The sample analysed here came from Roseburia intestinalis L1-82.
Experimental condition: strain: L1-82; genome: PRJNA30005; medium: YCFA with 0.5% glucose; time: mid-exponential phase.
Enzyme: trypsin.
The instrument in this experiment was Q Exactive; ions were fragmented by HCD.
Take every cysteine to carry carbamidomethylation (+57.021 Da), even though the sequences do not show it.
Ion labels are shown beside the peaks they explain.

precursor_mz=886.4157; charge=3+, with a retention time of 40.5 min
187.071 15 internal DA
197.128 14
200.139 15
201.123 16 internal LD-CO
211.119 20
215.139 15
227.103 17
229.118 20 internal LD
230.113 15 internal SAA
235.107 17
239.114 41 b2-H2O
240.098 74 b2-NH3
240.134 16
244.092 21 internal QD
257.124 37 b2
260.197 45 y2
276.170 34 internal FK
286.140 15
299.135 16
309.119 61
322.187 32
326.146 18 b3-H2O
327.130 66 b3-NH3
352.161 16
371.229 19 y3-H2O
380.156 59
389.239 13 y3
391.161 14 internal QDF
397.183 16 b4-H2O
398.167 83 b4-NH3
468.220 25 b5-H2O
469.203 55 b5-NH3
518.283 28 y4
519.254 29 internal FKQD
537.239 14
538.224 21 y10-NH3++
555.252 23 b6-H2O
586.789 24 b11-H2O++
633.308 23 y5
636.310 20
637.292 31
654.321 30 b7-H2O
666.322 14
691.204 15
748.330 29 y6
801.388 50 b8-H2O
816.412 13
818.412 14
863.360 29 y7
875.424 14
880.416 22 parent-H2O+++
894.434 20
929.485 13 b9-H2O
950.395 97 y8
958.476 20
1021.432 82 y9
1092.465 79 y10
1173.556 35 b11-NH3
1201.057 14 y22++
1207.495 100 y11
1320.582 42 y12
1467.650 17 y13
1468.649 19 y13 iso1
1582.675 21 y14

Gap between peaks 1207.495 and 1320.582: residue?
Gap: 113.087 | Match: leucine or isoleucine (L/I) | Residue mass: 113.084

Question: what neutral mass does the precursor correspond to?
2656.225 Da [(m/z − 1.00728) × 3].

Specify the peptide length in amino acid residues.
24 residues long.

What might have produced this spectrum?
{"QQSAASVFKQDFLDAASDDDEEIK": "firm"}

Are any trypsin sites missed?
Cleavage was missed after K9, for a total of 1.

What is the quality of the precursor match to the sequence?
The error is +4.2 ppm relative to the theoretical m/z of 886.4120.

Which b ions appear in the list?
b2.